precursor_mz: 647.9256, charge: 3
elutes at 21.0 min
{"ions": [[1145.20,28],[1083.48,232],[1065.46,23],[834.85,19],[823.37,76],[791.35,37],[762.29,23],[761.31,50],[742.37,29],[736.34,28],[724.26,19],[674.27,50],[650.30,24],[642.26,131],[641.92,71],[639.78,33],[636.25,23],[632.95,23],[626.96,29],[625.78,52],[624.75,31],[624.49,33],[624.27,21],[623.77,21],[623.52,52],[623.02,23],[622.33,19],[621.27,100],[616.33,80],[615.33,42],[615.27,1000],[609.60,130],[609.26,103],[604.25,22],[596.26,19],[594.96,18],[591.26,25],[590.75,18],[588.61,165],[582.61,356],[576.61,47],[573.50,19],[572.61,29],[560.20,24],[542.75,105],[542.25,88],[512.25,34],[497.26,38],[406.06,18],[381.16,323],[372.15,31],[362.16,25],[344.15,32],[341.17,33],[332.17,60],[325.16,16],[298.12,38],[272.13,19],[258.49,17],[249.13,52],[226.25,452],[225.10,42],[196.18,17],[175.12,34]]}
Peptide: RDRS[+79.9663]PS[+79.9663]PYSSHSYSR
Probability: 99%
PTMs: phosphorylation on S4 and phosphorylation on S6; Monoisotopic mass: 1940.7568 Da; Mass error: -0.9 ppm; Bonds covered: 8 of 14; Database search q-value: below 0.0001; Precursor neutral mass: 1940.755 Da; Stretches of unproven order: R1-D2, R3-S4, P5-S6, P7-Y8, S12-S14
Assignments:
175.12,y1
512.25,y4
325.16,y5(2+)
736.34,y6
823.37,y7
1083.48,y9
542.25,y9(2+)
674.27,y11(2+)
272.13,b2
298.12,b4(2+)
560.20,b8(2+)
497.26,b4-H3PO4
249.13,b4-H3PO4(2+)
761.31,b6-H3PO4
381.16,b6-H3PO4(2+)
615.27,precursor-H3PO4(3+)
641.92,precursor-H2O(3+)
642.26,precursor-NH3(3+)
225.10,internal SH
542.75,y9(2+) iso1

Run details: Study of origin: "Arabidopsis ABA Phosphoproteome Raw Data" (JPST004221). The sample material stems from Arabidopsis thaliana. Recorded for this sample: strain: Col-0; genotype: wild type; material: root; treatment: abscisic acid (ABA); dose: 50 µM; time: 0 min; extract: phosphopeptide enrichment (HAMMOC). Digestion: trypsin. Run on Q Exactive, fragmented with HCD.